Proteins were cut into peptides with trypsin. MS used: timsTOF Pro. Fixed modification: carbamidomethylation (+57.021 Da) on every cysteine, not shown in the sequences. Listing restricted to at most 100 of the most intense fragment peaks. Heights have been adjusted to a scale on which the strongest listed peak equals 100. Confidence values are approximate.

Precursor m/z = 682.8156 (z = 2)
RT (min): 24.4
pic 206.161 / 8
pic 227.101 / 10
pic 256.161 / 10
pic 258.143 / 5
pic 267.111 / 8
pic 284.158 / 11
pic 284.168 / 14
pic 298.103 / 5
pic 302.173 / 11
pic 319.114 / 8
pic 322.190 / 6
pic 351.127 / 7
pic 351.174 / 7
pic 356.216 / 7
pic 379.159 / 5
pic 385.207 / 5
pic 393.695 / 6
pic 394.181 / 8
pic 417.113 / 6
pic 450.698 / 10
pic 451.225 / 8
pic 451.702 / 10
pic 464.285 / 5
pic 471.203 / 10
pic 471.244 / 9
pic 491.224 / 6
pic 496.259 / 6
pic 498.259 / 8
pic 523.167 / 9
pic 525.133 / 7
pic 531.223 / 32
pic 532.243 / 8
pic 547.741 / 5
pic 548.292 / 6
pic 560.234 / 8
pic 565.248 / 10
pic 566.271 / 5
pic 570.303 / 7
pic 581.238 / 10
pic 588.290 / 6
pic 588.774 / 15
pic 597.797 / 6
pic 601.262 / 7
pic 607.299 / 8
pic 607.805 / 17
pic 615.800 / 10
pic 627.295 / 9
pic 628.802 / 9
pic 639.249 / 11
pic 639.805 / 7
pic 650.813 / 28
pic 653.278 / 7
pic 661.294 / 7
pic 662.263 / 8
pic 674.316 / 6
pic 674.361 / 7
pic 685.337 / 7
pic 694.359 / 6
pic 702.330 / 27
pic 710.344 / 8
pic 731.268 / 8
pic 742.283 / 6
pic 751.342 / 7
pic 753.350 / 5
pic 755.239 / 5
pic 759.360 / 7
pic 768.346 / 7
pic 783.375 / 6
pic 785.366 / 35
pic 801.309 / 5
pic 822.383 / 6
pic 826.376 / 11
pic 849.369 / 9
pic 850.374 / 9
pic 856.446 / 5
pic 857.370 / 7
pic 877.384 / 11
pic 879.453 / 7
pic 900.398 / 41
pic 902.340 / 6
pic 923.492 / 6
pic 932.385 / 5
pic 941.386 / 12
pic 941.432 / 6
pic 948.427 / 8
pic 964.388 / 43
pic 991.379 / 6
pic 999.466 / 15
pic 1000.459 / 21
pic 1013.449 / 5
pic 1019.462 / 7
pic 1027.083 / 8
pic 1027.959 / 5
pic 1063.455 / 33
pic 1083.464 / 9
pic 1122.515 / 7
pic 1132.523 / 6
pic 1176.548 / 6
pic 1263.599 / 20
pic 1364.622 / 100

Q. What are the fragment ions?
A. 322.190 [y2 +FR] | 451.225 [y3 +E] | 702.330 [y5 +HN] | 849.369 [y6 +M(ox)] | 964.388 [y7 +D] | 1063.455 [y8 +V] | 532.243 [y8++] | 1176.548 [y9 +I] | 588.774 [y9++] | 302.173 [b3 +STI] | 785.366 [y6-CH4SO] | 900.398 [y7-CH4SO] | 999.466 [y8-CH4SO] | 284.158 [b3-H2O] | 498.259 [b5-H2O] | 650.813 [p-CH4SO++] | 674.316 [p-NH3++] | 1364.622 [p] | 850.374 [y6 13C]

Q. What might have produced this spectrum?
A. STIVDM(ox)HNEFR, probability 99%

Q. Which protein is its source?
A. Peptidase inhibitor 16-like isoform X1 (LOC113065830, A0A6P6M977, Carassius auratus), residues 29 to 39.

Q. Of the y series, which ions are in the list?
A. y2, y3, y5, y6, y7, y8 and y9.

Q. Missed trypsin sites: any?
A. It has none.

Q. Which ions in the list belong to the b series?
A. b3.